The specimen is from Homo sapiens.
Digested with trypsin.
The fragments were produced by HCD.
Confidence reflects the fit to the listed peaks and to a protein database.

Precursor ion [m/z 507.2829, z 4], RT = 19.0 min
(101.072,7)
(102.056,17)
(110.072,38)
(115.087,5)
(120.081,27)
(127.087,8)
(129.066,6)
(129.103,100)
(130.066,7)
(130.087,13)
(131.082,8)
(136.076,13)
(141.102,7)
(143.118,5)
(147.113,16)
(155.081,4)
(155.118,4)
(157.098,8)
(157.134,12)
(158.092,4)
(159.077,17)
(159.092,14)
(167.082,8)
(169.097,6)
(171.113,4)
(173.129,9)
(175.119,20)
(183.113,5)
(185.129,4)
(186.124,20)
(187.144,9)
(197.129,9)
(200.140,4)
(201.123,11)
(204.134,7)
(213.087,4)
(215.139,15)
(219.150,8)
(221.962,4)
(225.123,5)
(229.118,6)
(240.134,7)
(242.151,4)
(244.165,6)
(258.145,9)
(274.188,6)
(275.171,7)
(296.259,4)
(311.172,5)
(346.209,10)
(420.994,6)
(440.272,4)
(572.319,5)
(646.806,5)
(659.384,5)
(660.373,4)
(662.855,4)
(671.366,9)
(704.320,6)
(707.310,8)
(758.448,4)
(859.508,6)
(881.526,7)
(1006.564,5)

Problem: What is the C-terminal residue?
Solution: That is lysine (K).

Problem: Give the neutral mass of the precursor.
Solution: In daltons, 2025.102, from (m/z − 1.00728) × 4.

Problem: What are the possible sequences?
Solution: TGVELGKPTHFTVNAKAAGK
Estimated probability: 0.99

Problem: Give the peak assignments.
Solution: 102.056 [imm(E)], 110.072 [imm(H)], 120.081 [imm(F)], 129.103 [y1-H2O], 130.087 [y1-NH3], 131.082 [a2], 147.113 [y1], 159.077 [b2], 186.124 [y2-H2O], 204.134 [y2], 240.134 [b3-H2O], 258.145 [b3], 275.171 [y3], 346.209 [y4], 572.319 [y11^2], 659.384 [y7], 662.855 [y13-NH3^2], 671.366 [y13^2], 758.448 [y8], 859.508 [y9], 1006.564 [y10]